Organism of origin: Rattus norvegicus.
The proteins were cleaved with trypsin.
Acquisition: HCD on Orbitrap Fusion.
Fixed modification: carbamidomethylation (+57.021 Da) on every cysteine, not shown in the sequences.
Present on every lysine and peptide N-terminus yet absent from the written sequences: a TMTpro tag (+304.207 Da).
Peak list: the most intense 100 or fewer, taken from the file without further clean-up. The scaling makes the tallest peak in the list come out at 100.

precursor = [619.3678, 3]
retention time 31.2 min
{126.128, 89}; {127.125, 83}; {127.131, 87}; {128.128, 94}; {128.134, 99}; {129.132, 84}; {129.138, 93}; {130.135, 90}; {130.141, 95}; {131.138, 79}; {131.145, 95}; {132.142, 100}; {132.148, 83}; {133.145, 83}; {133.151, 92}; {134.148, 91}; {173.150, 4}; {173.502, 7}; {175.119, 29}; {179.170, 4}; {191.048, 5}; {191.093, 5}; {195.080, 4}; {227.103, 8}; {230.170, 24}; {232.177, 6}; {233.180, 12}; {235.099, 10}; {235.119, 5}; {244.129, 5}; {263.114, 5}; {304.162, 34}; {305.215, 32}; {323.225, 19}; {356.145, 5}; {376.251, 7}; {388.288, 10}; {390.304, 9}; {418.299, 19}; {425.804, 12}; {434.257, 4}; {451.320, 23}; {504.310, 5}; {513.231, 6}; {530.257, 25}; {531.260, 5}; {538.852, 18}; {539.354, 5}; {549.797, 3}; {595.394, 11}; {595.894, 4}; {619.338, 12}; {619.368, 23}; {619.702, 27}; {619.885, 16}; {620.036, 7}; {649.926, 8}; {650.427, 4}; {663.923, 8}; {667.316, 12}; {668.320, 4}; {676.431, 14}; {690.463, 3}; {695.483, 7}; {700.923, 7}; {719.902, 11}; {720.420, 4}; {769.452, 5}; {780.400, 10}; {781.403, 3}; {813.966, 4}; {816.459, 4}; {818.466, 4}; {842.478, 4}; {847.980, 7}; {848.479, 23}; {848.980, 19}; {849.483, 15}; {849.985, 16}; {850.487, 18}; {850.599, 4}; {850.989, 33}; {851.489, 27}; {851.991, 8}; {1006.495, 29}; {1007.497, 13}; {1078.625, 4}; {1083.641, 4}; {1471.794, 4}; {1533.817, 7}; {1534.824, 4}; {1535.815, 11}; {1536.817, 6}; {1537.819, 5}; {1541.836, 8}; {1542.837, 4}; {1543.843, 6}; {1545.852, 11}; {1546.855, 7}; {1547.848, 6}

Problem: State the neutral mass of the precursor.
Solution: 1855.082 Da, i.e. (m/z − 1.00728) × 3.

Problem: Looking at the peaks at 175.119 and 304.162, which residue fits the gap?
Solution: The difference is 129.043, which corresponds to glutamate (E), residue mass 129.043.

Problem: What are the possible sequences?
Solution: IKPEIHPEER [firm]

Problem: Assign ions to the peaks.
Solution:
126.13,reporter
127.13,reporter
127.13,reporter
128.13,reporter
128.13,reporter
129.13,reporter
129.14,reporter
130.14,reporter
130.14,reporter
131.14,reporter
131.15,reporter
132.14,reporter
132.15,reporter
133.15,reporter
133.15,reporter
134.15,reporter
175.12,y1
304.16,y2
305.22,cleaved tag
356.15,internal PEE
390.30,a1
418.30,b1
425.80,b2++
513.23,y4-NH3
530.26,y4
531.26,y4 isotope
538.85,b4++
539.35,b4++ isotope
595.39,b5++
595.89,b5++ isotope
619.37,prec+++
619.70,prec+++ isotope
620.04,prec+++ 2nd isotope
663.92,b6++
667.32,y5
668.32,y5 isotope
719.90,y9++
780.40,y6
781.40,y6 isotope
850.60,b2
1006.50,y8
1007.50,y8 isotope